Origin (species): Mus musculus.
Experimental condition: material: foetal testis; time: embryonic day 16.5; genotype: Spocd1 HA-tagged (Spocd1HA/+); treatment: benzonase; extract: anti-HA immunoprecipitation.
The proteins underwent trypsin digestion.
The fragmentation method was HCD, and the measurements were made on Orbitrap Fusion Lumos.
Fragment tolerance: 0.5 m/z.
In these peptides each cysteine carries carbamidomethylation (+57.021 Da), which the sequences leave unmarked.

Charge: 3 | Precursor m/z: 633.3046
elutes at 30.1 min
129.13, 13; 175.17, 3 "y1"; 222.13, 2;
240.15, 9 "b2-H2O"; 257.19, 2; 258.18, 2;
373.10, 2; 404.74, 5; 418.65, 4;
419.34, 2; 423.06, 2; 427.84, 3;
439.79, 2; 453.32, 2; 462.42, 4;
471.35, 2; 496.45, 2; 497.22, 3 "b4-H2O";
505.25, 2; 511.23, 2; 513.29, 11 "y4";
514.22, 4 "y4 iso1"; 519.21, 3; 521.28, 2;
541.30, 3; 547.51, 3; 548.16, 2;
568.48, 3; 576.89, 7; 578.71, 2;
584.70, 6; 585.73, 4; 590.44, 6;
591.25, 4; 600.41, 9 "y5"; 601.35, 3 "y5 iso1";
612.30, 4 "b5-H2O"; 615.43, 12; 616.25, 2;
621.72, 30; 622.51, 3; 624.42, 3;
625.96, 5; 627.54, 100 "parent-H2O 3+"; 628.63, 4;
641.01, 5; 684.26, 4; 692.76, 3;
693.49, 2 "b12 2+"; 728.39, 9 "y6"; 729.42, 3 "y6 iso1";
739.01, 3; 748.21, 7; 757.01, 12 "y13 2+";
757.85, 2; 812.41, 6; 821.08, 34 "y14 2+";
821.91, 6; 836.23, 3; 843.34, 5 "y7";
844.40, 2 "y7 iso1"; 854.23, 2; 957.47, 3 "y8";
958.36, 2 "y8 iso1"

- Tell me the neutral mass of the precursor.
  With 1.00728 as the proton mass, (m/z − 1.00728) × 3 = 1896.892 Da.

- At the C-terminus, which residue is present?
  R (arginine).

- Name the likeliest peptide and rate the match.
  EKKEDSHSNDQSPQIR (99%)

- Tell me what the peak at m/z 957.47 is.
  The m/z 957.47 peak is y8, meaning the last 8 residues (NDQSPQIR), charge 1+.

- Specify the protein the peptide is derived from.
  Echinoderm microtubule-associated protein-like 4 (Eml4, Q3UMY5), residues 127 to 142.